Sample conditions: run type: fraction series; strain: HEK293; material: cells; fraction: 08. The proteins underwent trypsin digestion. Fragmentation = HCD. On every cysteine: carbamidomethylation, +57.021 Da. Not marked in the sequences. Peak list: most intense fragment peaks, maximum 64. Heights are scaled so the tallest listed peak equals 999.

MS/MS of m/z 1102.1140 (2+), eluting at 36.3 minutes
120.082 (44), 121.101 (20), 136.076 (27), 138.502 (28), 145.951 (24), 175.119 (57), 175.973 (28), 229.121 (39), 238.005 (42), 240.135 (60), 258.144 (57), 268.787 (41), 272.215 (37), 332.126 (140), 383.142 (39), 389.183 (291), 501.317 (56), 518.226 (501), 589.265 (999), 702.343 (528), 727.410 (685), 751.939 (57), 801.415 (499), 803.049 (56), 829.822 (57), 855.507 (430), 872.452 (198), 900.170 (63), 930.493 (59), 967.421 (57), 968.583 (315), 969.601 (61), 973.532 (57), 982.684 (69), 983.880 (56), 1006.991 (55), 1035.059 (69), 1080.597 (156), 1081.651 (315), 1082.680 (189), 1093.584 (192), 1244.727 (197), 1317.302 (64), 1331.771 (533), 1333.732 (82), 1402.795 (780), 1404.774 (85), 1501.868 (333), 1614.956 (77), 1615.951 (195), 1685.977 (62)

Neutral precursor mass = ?
Take the m/z, subtract 1.00728, multiply what remains by 2, and you get 2202.213 Da.

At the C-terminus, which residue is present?
R (arginine).

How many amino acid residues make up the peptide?
19 residues.

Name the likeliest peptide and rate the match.
(+43.01)-TLMEALVASYLIKPEVQVR
Match probability: 0.99

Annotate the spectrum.
- b5, 589.265
- y12, 1402.795
- y6, 727.410
- y11, 1331.771
- b6, 702.343
- b4, 518.226
- b7, 801.415
- y7, 855.507
- y13, 1501.868
- y8, 968.583
- b3, 389.183
- b8, 872.452
- y10, 1244.727
- precursor-NH3(2+), 1093.584
- internal MEA, 332.126
- y14, 1614.956
- y15, 1685.977
- b2-H2O, 240.135
- y1, 175.119
- b2, 258.144
- y17(2+), 973.532
- y4, 501.317
- imm. Y, 136.076

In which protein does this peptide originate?
Proteasome adapter and scaffold protein ECM29 (ECPAS, Q5VYK3), residues 479 to 497.

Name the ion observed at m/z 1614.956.
m/z: 1614.956 | Ion: y14 | Description: the last 14 residues (LVASYLIKPEVQVR), charge 1+

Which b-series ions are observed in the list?
b2, b3, b4, b5, b6, b7 and b8.

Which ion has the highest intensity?
For m/z 589.265, the assignment is b5: the first 5 residues (TLMEA), charge 1+.